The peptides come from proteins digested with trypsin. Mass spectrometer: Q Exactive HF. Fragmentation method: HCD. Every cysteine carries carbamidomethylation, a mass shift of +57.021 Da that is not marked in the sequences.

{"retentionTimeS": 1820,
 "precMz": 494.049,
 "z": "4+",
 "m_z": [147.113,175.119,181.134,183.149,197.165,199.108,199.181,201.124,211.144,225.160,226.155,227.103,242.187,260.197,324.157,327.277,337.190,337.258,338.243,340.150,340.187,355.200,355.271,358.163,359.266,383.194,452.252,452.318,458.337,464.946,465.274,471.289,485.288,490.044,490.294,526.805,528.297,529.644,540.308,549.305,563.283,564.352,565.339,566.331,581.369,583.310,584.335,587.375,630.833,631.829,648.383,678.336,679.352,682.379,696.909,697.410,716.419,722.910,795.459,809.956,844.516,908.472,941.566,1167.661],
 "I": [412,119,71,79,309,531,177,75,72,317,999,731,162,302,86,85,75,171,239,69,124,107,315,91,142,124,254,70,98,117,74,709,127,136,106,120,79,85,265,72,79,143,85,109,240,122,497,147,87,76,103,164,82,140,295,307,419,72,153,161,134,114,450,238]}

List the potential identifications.
KLLPEPKPEPKEEVVLK - confident

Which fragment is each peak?
y1+: 147.113
y2+: 260.197
y3+: 359.266
y4+: 458.337
y5+: 587.375
y6+: 716.419
y7+: 844.516
y8+: 941.566
y8++: 471.289
y10+: 1167.661
y10++: 584.335
y11++: 648.383
y12++: 696.909
y12+++: 464.946
y14++: 809.956
y14+++: 540.308
b2+: 242.187
b3+: 355.271
b4+: 452.318
b5+: 581.369
b10++: 565.339
y9-H2O++: 526.805
b2-NH3+: 225.160
b3-H2O+: 337.258
b3-NH3+: 338.243
a3+: 327.277
int LP-CO: 183.149
int PE-CO: 199.108
int LP: 211.144
int PK: 226.155
int PE: 227.103
int PEP: 324.157
int EPK-H2O: 337.190
int EEV-H2O: 340.150
int LPE: 340.187
int EPK: 355.200
int EEV: 358.163
int PEPK: 452.252
int PEPKP: 549.305
int PKEEV: 583.310
int PKEEVV: 682.379
y12++ M+1: 697.410

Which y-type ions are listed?
y1, y2, y3, y4, y5, y6, y7, y8, y10, y11, y12 and y14.